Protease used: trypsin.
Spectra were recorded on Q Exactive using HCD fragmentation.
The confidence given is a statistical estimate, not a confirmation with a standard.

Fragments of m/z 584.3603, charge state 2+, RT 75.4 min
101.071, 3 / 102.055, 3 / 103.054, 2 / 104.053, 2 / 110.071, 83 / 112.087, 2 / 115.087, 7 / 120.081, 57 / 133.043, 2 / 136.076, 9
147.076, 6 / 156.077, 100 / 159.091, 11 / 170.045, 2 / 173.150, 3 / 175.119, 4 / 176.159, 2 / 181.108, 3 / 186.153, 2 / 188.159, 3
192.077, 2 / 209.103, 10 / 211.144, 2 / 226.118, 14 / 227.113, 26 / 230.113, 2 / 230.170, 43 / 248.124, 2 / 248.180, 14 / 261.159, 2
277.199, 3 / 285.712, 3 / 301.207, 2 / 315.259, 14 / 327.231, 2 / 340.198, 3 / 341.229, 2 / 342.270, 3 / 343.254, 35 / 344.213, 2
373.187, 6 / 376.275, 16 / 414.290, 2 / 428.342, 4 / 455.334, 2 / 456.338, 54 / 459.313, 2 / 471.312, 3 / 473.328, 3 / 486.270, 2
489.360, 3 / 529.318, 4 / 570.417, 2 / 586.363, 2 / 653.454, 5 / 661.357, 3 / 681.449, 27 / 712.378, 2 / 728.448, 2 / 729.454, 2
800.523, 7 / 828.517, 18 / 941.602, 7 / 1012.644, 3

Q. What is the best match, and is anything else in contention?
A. (+229.16)-IIPQFLAH
Confidence: 0.99

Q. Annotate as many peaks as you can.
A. 156.077 y1 | 110.071 imm H | 120.081 imm F | 456.338 b2 | 230.170 whole tag | 343.254 b1 | 681.449 b4 | 227.113 y2 | 828.517 b5 | 226.118 int(PQ) | 315.259 a1 | 209.103 y2-H2O | 800.523 a5 | 941.602 b6 | 373.187 int(PQF) | 653.454 a4 | 428.342 a2 | 340.198 y3 | 1012.644 b7 | 101.071 imm Q | 486.270 int(IPQF) | 261.159 int(FL) | 211.144 int(IP) | 712.378 y6

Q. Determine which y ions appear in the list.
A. y1, y2, y3 and y6.